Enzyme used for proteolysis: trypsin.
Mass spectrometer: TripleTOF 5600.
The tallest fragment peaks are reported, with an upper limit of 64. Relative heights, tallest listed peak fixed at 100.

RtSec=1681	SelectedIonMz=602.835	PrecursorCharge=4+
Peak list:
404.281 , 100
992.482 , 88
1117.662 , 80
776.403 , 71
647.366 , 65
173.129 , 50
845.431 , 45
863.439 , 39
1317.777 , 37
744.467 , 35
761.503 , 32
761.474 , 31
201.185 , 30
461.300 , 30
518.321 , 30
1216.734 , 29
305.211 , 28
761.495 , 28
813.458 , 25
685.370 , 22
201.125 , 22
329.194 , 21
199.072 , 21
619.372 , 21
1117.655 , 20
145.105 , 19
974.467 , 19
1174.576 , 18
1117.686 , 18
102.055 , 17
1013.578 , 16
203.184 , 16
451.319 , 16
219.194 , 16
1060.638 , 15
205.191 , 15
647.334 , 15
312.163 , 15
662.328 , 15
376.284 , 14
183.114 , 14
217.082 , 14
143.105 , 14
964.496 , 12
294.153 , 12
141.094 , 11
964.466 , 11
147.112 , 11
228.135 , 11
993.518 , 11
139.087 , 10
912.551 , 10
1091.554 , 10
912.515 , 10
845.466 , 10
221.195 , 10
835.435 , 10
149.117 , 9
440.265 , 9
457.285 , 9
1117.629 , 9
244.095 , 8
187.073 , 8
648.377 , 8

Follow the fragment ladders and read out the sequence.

At charge 4+, a precursor m/z of 602.835 gives a neutral mass of 2407.311 Da.

y ladder (C-terminus first), start = water + proton (19.018):
y1 451.319: +432.301 = K(+304.21)
y(n) 761.495: +310.176 = a gap that this step does not resolve
y(n) 1060.638: +299.143 = a gap that this step does not resolve
y(n) 1117.662: +57.024 = G
y(n) 1216.734: +99.072 = V
y(n) 1317.777: +101.043 = T
Taking the last y ion from MH+ leaves 1090.54 = a gap that this step does not resolve

Start at 1.007 (a proton) and follow the b series from the N-terminus:
b1 404.281: +403.274 = V with the terminal +304.21
b2 461.300: +57.019 = G
b3 518.321: +57.021 = G
b4 647.366: +129.045 = E
b5 776.403: +129.037 = E
b6 863.439: +87.036 = S
b7 992.482: +129.043 = E
b8 1091.554: +99.072 = V

From these steps alone: (+304.21)-VGGEESEVTVG{299.143}{310.176}K(+304.21).

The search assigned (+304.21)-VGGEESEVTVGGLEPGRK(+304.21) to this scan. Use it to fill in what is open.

- GLE: calculated 299.148, observed 299.143
- PGR: calculated 310.175, observed 310.176
Calculated mass 2407.317 Da; observed 2407.311 Da.

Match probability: 99%
Matched peaks: 102.055 -> immonium E, 173.129 -> internal VT-28, 183.114 -> internal VT-18, 187.073 -> internal GE, 199.072 -> internal ES-18, 201.125 -> internal VT, 217.082 -> internal ES, 228.135 -> internal GGL, 244.095 -> internal GGE, 305.211 -> tag ion, 376.284 -> a1, 404.281 -> b1, 451.319 -> y1, 461.300 -> b2, 518.321 -> b3, 619.372 -> a4, 647.366 -> b4, 744.467 -> y4-17, 761.495 -> y4, 776.403 -> b5, 845.431 -> b6-18, 863.439 -> b6, 974.467 -> b7-18, 992.482 -> b7, 1060.638 -> y7, 1091.554 -> b8, 1117.662 -> y8, 1174.576 -> b9-18, 1216.734 -> y9, 1317.777 -> y10